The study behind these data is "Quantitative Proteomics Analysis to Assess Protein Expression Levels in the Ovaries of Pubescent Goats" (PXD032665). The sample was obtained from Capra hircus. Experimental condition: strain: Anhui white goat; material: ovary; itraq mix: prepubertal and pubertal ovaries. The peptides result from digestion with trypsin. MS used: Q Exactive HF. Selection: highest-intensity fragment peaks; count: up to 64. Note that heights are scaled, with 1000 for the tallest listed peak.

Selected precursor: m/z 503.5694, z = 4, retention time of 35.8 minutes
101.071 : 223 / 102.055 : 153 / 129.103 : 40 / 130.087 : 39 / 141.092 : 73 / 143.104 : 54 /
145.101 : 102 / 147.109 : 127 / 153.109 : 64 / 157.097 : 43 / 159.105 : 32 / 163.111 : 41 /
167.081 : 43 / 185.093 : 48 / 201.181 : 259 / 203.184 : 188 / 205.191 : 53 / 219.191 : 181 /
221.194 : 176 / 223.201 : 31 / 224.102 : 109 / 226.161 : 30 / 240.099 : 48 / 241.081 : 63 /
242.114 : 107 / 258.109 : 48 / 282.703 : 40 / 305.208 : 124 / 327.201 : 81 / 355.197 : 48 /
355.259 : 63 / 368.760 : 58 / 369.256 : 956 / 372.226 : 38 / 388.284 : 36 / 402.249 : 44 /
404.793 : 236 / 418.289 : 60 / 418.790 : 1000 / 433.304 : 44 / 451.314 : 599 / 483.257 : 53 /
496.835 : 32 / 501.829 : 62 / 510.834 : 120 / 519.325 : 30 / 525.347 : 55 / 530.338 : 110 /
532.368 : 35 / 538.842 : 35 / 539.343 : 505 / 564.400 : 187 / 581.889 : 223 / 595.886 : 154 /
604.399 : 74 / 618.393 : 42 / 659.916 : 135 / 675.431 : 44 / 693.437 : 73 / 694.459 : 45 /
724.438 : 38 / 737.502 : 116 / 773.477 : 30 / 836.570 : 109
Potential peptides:
1) [iTRAQ8plex]-K[iTRAQ8plex]VPSGLQELK[iTRAQ8plex]	0.99
Modifications: an iTRAQ 8-plex tag on the N-terminus, an iTRAQ 8-plex tag on K1 and an iTRAQ 8-plex tag on K10
Explained intensity: 63%
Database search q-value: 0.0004
Precursor neutral mass: 2010.248 Da
Matched peaks: 101.071 imm. Q, 102.055 imm. E, 224.102 int. PSG-H2O, 226.161 y1 2+, 242.114 int. PSG, 282.703 y2 2+, 305.208 whole tag, 355.197 int. PSGL, 369.256 b1 2+, 402.249 y4-H2O 2+, 418.790 b2 2+, 433.304 y1-H2O, 451.314 y1, 501.829 b4-H2O 2+, 510.834 b4 2+, 530.338 b5-H2O 2+, 539.343 b5 2+, 564.400 y2, 595.886 b6 2+, 659.916 b7 2+, 675.431 y3-H2O, 693.437 y3, 724.438 b8 2+, 737.502 b1, 836.570 b2